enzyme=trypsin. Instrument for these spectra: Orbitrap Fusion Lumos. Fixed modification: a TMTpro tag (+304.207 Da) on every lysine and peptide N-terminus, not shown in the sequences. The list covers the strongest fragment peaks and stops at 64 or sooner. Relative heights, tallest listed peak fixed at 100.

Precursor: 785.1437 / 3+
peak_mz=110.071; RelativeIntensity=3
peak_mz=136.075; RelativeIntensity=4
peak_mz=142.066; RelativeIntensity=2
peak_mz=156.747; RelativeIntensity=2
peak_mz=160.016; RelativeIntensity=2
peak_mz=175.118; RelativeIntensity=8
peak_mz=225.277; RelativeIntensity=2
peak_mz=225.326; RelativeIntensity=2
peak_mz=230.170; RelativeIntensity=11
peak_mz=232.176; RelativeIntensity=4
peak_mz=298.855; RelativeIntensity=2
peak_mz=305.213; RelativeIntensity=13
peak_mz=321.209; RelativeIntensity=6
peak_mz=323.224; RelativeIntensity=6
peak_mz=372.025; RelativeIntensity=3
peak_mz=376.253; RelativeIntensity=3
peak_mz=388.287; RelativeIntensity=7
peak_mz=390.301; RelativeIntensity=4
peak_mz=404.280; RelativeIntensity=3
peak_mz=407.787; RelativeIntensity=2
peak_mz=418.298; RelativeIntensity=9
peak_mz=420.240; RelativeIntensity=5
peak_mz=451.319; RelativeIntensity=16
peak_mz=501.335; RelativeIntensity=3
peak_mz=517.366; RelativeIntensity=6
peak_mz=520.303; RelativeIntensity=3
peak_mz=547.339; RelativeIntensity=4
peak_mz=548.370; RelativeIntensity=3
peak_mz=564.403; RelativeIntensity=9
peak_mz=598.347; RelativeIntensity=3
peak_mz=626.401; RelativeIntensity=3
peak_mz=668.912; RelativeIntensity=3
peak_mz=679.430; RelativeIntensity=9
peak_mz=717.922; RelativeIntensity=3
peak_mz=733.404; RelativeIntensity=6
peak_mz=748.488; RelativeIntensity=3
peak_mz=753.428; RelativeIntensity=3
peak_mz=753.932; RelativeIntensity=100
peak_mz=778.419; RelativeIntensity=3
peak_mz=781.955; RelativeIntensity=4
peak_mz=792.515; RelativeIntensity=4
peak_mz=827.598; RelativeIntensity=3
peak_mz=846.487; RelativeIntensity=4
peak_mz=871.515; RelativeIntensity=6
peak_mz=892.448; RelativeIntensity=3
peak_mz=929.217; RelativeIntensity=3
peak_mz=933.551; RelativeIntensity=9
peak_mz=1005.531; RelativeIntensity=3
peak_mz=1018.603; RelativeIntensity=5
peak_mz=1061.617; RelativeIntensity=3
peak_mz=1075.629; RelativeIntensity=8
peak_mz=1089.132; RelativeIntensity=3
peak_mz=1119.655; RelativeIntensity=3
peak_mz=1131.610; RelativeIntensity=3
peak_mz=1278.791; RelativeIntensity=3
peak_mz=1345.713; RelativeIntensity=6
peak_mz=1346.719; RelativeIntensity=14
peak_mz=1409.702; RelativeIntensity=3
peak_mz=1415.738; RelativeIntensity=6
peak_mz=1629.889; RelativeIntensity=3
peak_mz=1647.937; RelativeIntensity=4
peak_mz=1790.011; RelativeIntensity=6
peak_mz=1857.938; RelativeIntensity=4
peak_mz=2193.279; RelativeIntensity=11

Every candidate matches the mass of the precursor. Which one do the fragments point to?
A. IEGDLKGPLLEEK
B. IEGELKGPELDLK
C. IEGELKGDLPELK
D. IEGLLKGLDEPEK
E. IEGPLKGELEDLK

Best fit: B

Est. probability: 0.99
Ion assignments:
- y1, 451.319
- y2, 564.403
- y3, 679.430
- y4, 792.515
- y6, 1018.603
- y7, 1075.629
- b1, 418.298
- b2, 547.339
- b4, 733.404
- b5, 846.487
- b6, 1278.791
- b11, 1790.011
- a1, 390.301
- intact tag, 305.213